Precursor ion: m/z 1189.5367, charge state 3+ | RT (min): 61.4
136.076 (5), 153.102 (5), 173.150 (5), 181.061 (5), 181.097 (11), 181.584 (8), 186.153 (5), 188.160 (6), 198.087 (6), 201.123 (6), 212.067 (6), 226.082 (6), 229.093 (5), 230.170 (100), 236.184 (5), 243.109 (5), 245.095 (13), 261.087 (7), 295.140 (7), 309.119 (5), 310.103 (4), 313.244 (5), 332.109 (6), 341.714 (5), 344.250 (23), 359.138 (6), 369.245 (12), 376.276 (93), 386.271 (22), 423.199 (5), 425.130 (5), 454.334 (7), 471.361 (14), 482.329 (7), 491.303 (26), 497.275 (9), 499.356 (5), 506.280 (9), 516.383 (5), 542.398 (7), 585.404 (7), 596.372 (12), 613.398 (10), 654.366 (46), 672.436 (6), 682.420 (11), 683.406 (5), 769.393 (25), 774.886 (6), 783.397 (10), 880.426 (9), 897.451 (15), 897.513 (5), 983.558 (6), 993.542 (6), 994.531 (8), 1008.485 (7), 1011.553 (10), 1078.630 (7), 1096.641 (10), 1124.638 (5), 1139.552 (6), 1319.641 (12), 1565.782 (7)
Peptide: [TMT6plex]-RINSM[Oxidation]NNLQS[Phospho]EDLNNDPM[Oxidation]NQQDYDK[TMT6plex]
P(correct): 0.50
Alternative assignments: [TMT6plex]-RINS[Phospho]M[Oxidation]NNLQSEDLNNDPM[Oxidation]NQQDYDK[TMT6plex] - 0.40
Positional isomers that this scan does not fully resolve.
Protein match: J domain-containing protein (PF3D7_1142100, Q8IHU4) | Residues: 569-593 | Taxon: Plasmodium falciparum
Ion assignments (top candidate):
230.170: tag ion
376.276: y1
654.366: y3
491.303: y2
769.393: y4
386.271: b1
897.451: y5
471.361: a2
245.095: internal PM[Oxidation]
596.372: b3-17
1319.641: y9-64
682.420: b4-18
1011.553: b7-64
613.398: b3
880.426: y5-17
482.329: b2-17
1008.485: y6-17
585.404: a3
1139.552: y7
359.138: internal PM[Oxidation]N
683.406: b4-17
499.356: b2
229.093: internal NN
897.513: b6-64
136.076: immonium Y
243.109: internal NQ
1124.638: b8-64
341.714: b4-18^2

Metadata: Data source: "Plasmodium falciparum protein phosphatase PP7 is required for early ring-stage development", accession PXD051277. Source species: Plasmodium falciparum 3D7. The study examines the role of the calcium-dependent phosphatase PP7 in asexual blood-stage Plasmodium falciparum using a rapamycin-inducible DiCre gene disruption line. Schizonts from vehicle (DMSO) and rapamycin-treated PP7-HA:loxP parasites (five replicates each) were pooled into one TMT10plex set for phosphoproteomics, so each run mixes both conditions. The sample: strain: 3D7 DiCre PP7-HA:loxP; material: schizonts (saponin-lysed parasite pellet); medium: RPMI 1640 with Albumax II in human erythrocytes; extract: SMOAC phosphopeptide enrichment, basic reversed-phase fractionation; tmt channels: vehicle (DMSO) vs rapamycin-induced PP7 disruption, 5 each; fraction: fraction 4. The protease used was trypsin. The measurements used Orbitrap Eclipse as the mass spectrometer and HCD for fragmentation.